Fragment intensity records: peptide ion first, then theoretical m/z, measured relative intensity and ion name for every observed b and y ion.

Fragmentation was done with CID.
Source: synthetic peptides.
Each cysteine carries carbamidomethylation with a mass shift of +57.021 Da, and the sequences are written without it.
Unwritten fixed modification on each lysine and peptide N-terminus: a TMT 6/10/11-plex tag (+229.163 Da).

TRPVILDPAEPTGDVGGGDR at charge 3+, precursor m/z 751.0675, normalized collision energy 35
<peaks>
455.308:3% b6++
461.210:2% y5
465.717:5% y10++
512.821:100% b7++
560.279:10% y6
561.348:4% b8++
596.866:2% b9++
614.284:2% y13++
661.388:12% b10++
675.306:1% y7
732.327:3% y8
833.375:1% y9
846.462:11% b14++
930.428:11% y10
1024.635:4% b7
1039.042:3% b19++
1059.470:1% y11
1227.560:18% y13
1321.768:2% b10
</peaks>

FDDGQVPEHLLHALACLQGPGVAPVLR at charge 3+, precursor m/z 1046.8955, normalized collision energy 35
<peaks>
377.239:3% b1
433.266:1% y9++
484.324:24% y4
492.266:20% b2
497.296:1% y10++
555.361:27% y5
607.292:48% b3
627.801:34% b9++
633.853:2% y12++
654.430:4% y6
664.314:2% b4
669.372:2% y13++
684.343:50% b10++
711.451:3% y7
740.885:54% b11++
761.432:20% y15++
792.373:24% b5
808.504:42% y8
809.415:68% b12++
829.962:15% y16++
844.933:85% b13++
865.525:77% y9
886.504:46% y17++
891.441:55% b6
901.475:42% b14++
936.994:46% b15++
943.046:5% y18++
988.494:8% b7
993.584:50% y10
1011.575:28% y19++
1017.009:22% b16++
1073.551:25% b17++
1076.096:3% y20++
1106.668:26% y11
1117.536:26% b8
1124.623:25% y21++
1137.581:100% b18++
1166.091:41% b19++
1174.157:5% y22++
1214.618:2% b20++
1238.186:3% y23++
1243.128:10% b21++
1254.595:11% b9
1266.699:95% y12
1292.663:63% b22++
1324.210:21% y25++
1328.181:59% b23++
1337.736:54% y13
1367.679:40% b10
1376.708:2% b24++
1381.724:12% y26++
1426.242:14% b25++
1450.820:40% y14
1480.763:18% b11
1482.784:35% b26++
1521.857:31% y15
1617.822:3% b12
1658.916:24% y16
1688.859:1% b13
1772.000:7% y17
1801.943:1% b14
1872.981:1% b15
1885.084:1% y18
</peaks>

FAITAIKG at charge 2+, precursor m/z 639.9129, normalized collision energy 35
<peaks>
377.239:37% b1
433.297:34% y2
448.276:53% b2
546.381:31% y3
561.360:58% b3
602.397:100% b7++
617.418:45% y4
662.407:19% b4
718.466:77% y5
733.445:22% b5
831.550:39% y6
846.529:25% b6
902.587:50% y7
</peaks>

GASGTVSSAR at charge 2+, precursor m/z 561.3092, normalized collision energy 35
<peaks>
175.119:44% y1
246.156:13% y2
287.192:21% b1
333.188:10% y3
339.182:6% y7++
358.229:44% b2
382.698:1% y8++
418.217:13% y9++
420.220:23% y4
445.261:30% b3
502.282:40% b4
519.289:26% y5
603.330:90% b5
620.336:7% y6
677.358:44% y7
702.398:100% b6
764.390:61% y8
789.430:87% b7
835.427:30% y9
876.462:53% b8
947.500:96% b9
</peaks>

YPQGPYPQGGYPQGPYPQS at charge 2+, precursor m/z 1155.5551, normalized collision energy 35
<peaks>
331.161:2% y3
393.234:6% b1
591.277:4% y5
618.345:10% b3
648.299:17% y6
675.366:2% b4
772.419:1% b5
873.410:100% y8
935.482:30% b6
1032.535:1% b7
1036.473:6% y9
1093.495:4% y10
1217.615:2% b9
1274.637:6% b10
1375.628:17% y13
1437.700:85% b11
1534.753:1% b12
1662.811:13% b13
1692.765:3% y16
1719.833:5% b14
1917.877:5% y18
1979.949:10% b16
</peaks>